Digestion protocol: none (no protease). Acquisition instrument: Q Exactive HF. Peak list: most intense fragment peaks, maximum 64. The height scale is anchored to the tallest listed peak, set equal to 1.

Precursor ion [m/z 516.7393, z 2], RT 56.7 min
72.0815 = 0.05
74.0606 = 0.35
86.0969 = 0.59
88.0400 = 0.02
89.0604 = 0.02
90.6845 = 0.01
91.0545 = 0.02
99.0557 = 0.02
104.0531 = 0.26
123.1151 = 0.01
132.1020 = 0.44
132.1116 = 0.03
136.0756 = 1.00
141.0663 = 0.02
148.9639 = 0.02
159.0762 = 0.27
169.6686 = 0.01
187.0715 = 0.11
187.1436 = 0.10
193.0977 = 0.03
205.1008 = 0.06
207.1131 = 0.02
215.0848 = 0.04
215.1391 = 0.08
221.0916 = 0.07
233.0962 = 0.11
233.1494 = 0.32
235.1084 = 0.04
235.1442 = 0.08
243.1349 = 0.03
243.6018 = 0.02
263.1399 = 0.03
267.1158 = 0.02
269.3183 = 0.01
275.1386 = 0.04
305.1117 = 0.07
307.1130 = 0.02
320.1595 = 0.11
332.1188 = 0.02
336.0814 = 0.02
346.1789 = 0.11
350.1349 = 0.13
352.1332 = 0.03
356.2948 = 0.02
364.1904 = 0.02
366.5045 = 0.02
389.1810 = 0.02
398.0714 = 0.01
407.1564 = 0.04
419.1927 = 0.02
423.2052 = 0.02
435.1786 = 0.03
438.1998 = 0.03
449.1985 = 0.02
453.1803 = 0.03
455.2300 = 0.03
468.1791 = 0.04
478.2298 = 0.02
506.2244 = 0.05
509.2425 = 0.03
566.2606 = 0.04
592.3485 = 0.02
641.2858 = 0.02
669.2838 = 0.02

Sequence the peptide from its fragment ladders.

A neutral mass of 1031.464 Da follows from the precursor at m/z 516.7393 with charge 2+.

y ladder (C-terminus first), start = water + proton (19.018):
y1 132.1020: +113.0842 = L/I
y2 233.1494: +101.0474 = T
y3 364.1904: +131.0410 = M
Final y -> MH+: 668.28 = a gap, left open

b fragments, read from the N-terminus, starting with one proton (1.007):
b ion 187.0715: +186.0642 = tentatively W, or A + D, or E + G, order unknown
b ion 350.1349: +163.0634 = Y
b ion 449.1985: +99.0636 = V
b ion 506.2244: +57.0259 = G
b ion 669.2838: +163.0594 = Y
Taking water and the last b ion from MH+ leaves 345.18 = a gap, left open

Partial sequence: {186.0642}YVGYMTL. Each L may be isoleucine.

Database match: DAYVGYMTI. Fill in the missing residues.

DA weighs 186.064, for the gap of 186.0642.
Total: 1031.463 Da calculated, 1031.464 Da from the precursor.

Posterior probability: 99%
Explained peaks: 72.0815 [imm V], 74.0606 [imm T], 86.0969 [imm L/I], 88.0400 [a_1], 104.0531 [imm M], 132.1020 [y_1], 136.0756 [imm Y], 159.0762 [a_2], 187.0715 [b_2], 193.0977 [internal GY-28], 205.1008 [internal MT-28], 207.1131 [internal AY-28], 215.0848 [internal MT-18], 215.1391 [y_2-18], 221.0916 [internal GY], 233.0962 [internal MT], 233.1494 [y_2], 235.1084 [internal AY], 235.1442 [internal YV-28], 263.1399 [internal YV], 320.1595 [internal YVG], 346.1789 [y_3-18], 350.1349 [b_3], 352.1332 [internal GYM], 364.1904 [y_3], 449.1985 [b_4], 453.1803 [internal GYMT], 478.2298 [a_5], 506.2244 [b_5], 509.2425 [y_4-18], 566.2606 [y_5-18], 669.2838 [b_6]